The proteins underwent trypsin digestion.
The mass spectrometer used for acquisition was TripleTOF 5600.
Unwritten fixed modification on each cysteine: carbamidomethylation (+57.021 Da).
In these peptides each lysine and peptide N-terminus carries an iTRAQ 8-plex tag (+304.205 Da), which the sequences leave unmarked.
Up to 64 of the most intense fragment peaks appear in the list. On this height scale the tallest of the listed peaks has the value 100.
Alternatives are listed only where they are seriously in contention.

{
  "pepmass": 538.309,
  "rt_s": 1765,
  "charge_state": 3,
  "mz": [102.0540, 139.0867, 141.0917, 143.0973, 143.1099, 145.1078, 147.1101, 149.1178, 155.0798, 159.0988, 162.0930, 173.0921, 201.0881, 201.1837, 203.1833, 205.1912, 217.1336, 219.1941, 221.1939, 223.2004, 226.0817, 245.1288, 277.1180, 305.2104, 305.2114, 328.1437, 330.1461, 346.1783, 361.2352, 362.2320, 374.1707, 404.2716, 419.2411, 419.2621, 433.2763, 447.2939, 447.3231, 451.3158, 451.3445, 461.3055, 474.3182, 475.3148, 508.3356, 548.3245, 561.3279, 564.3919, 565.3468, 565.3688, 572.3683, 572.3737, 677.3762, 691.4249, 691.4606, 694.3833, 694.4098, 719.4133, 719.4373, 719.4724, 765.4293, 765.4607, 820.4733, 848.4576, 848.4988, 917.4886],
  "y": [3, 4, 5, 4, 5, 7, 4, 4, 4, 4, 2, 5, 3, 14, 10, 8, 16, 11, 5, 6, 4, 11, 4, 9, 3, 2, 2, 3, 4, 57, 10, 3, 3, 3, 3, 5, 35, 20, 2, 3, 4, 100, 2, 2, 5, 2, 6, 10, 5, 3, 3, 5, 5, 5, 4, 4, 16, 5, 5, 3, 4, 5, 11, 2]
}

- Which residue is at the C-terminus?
  K, lysine.

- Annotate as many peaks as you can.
  y1+ at 451.3158 | y3+ at 694.4098 | y4+ at 765.4293 | b1+ at 362.2320 | b2+ at 475.3148 | b3+ at 572.3683 | b4+ at 719.4373 | y2-NH3+ at 548.3245 | y3-NH3+ at 677.3762 | a2+ at 447.3231 | int EA-CO at 173.0921 | int EA at 201.0881 | int PF-CO at 217.1336 | int PF at 245.1288 | int FE at 277.1180 | int PFE at 374.1707 | imm. E at 102.0540 | intact tag at 305.2114

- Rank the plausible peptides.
  GLPFEAENK
Match confidence: 0.99

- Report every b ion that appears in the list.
  b1, b2, b3 and b4.

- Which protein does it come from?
  RRM domain-containing protein (RBM12, A0ABI7ZVU7), residues 436 to 444.

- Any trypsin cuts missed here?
  No, none.